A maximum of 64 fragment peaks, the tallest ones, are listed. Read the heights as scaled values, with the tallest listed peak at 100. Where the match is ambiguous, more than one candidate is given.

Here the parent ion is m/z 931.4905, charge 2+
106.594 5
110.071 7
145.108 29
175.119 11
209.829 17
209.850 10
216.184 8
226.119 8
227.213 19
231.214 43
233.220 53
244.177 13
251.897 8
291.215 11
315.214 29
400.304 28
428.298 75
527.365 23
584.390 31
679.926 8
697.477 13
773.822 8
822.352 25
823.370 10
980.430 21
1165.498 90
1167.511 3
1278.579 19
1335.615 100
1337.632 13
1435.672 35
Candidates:
- [iTRAQ4plex]-VALVGLGQSAPSTAAAC[Methylthio]R (very strong)
Modifications: an iTRAQ 4-plex tag on the N-terminus and methylthio (MMTS) blocking on C17 | Calculated monoisotopic mass: 1860.9672 Da | Error: -0.4 ppm | Explained intensity: 67% | Cleavages seen: 9 of 17
Fragment matches:
106.594 5 ?
110.071 7 ?
145.108 29 tag ion
175.119 11 y1
209.829 17 ?
209.850 10 ?
216.184 8 a1
226.119 8 ?
227.213 19 ?
231.214 43 ?
233.220 53 ?
244.177 13 b1
251.897 8 ?
291.215 11 ?
315.214 29 b2
400.304 28 a3
428.298 75 b3
527.365 23 b4
584.390 31 b5
679.926 8 ?
697.477 13 b6
773.822 8 ?
822.352 25 y8
823.370 10 ?
980.430 21 y10
1165.498 90 y12
1167.511 3 ?
1278.579 19 y13
1335.615 100 y14
1337.632 13 ?
1435.672 35 ?

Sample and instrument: Species in the dataset: Triticum aestivum and Triticum turgidum subsp. durum. Recorded for this sample: material: wholemeal flour (grain); extract: total extractable protein (50% 1-propanol, Tris-HCl, DTT), tryptic peptides; itraq mix: control cultivar (114, 116) and ATI-silenced line (115, 117). Enzyme: trypsin. Analysis was carried out on Q Exactive HF.